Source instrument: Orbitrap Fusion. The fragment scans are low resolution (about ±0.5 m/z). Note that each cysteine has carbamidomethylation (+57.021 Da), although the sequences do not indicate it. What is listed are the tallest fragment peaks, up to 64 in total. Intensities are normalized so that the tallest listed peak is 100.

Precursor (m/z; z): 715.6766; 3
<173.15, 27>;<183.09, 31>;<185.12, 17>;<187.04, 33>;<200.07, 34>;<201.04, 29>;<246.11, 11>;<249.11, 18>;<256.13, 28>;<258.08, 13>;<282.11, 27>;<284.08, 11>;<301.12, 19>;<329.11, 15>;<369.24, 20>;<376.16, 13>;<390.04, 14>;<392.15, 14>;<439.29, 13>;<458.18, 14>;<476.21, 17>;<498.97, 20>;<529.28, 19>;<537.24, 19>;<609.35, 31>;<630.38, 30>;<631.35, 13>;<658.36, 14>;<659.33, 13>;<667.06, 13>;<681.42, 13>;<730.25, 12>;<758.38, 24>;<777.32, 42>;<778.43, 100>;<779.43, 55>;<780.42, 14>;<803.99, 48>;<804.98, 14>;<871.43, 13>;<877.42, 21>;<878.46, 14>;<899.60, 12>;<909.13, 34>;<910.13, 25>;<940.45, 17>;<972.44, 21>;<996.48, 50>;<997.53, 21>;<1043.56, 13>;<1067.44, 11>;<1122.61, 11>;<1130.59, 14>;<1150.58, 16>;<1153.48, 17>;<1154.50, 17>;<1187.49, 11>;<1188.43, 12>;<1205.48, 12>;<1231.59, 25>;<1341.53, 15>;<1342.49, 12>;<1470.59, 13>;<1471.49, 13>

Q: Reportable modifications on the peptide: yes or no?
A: Yes, a heavy SILAC label on K7 and a heavy SILAC label on K19.

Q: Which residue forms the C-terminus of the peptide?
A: Lysine, i.e. K.

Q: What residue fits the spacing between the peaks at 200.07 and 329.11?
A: They sit 129.04 apart, and that matches glutamate (E) (residue mass 129.04).

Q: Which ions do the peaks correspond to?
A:
ion	m/z
y3 2+	185.12
b3	200.07
y2	256.13
a4	301.12
b4	329.11
y3	369.24
y4	529.28
b11-NH3 2+ or b11-H2O 2+	537.24
y5	630.38
y5 iso1	631.35
b7-NH3	658.36
b14 2+	758.38
y6	777.32
y13 2+	803.99
y15 2+	909.13
y7	940.45
b12-H2O	1187.49
b12	1205.48
y11	1341.53
y11 iso1	1342.49
y12	1470.59
y12 iso1	1471.49

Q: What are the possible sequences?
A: AAGEPIK[+8.0142]EGDNDYFTCITK[+8.0142], firm, 99%

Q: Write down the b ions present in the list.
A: b3, b4, b12 and b14.

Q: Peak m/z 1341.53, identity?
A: m/z 1341.53 is labelled y11, which refers to the last 11 residues (GDNDYFTCITK), charge 1+.

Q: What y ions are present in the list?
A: y2, y3, y4, y5, y6, y7, y11, y12, y13 and y15.

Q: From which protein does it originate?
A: DnaJ homolog subfamily C member 2 (DNAJC2, Q99543), residues 125 to 143.